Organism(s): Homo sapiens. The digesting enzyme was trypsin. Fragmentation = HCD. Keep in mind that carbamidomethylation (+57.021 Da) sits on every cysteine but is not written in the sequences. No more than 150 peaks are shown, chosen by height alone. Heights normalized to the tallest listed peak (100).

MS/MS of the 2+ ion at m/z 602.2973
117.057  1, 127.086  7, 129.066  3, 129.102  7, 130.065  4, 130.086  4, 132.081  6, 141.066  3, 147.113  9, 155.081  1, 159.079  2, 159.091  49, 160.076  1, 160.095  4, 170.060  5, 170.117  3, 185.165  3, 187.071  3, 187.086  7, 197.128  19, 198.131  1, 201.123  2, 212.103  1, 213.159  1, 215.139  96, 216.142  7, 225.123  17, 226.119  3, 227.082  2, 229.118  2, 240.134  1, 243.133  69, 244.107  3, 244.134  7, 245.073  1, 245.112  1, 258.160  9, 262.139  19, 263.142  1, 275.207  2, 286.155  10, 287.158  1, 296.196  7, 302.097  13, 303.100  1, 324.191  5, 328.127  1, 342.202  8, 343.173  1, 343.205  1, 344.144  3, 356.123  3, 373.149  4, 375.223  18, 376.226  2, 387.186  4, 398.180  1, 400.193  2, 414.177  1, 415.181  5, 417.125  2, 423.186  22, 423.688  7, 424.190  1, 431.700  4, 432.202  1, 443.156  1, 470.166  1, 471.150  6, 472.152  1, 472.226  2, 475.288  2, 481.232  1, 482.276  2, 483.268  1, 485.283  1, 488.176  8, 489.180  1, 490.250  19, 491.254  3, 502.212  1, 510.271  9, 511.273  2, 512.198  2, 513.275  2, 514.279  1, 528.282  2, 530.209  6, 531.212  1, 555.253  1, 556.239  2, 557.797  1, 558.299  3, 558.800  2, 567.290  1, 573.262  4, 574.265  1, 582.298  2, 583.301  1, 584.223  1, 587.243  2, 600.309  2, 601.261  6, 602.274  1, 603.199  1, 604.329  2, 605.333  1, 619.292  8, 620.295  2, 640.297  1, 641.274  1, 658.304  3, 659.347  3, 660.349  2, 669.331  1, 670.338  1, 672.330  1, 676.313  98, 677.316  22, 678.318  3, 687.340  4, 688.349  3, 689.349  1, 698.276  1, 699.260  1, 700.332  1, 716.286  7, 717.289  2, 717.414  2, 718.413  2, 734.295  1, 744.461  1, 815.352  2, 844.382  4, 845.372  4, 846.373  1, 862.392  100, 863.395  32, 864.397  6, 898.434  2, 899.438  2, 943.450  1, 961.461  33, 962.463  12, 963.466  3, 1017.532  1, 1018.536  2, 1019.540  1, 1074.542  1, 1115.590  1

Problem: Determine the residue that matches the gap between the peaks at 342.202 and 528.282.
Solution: Gap 186.080: tryptophan (W), residue mass 186.079.

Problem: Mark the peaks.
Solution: 147.113 y1 | 262.139 y2 | 375.223 y3 | 490.250 y4 | 619.292 y5 | 676.313 y6 | 862.392 y7 | 431.700 y7++ | 961.461 y8 | 481.232 y8++ | 1074.542 y9 | 243.133 b2 | 342.202 b3 | 528.282 b4 | 129.102 y1-H2O | 130.086 y1-NH3 | 658.304 y6-H2O | 844.382 y7-H2O | 845.372 y7-NH3 | 423.186 y7-NH3++ | 943.450 y8-H2O | 472.226 y8-H2O++ | 225.123 b2-H2O | 324.191 b3-H2O | 510.271 b4-H2O | 567.290 b5-H2O | 215.139 a2 | 185.165 int LV-CO | 187.071 int GE | 201.123 int DL-CO | 213.159 int LV | 229.118 int DL | 244.107 int WG | 258.160 int VW-CO | 286.155 int VW | 302.097 int GED | 343.173 int VWG | 344.144 int DLD | 373.149 int WGE | 415.181 int GEDL | 488.176 int WGED | 159.091 Imm-W | 160.095 Imm-W iso1 | 216.142 a2 iso1 | 244.134 b2 iso1 | 263.142 y2 iso1 | 287.158 int VW iso1 | 303.100 int GED iso1 | 343.205 b3 iso1 | 376.226 y3 iso1 | 423.688 y7-NH3++ iso1 | 424.190 y7-NH3++ iso2 | 432.202 y7++ iso1 | 489.180 int WGED iso1 | 491.254 y4 iso1 | 511.273 b4-H2O iso1 | 620.295 y5 iso1 | 677.316 y6 iso1 | 678.318 y6 iso2 | 846.373 y7-NH3 iso1 | 863.395 y7 iso1 | 864.397 y7 iso2 | 962.463 y8 iso1 | 963.466 y8 iso2

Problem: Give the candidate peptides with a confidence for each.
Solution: ELVWGEDLDK, high, 99%

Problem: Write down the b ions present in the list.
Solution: b2, b3 and b4.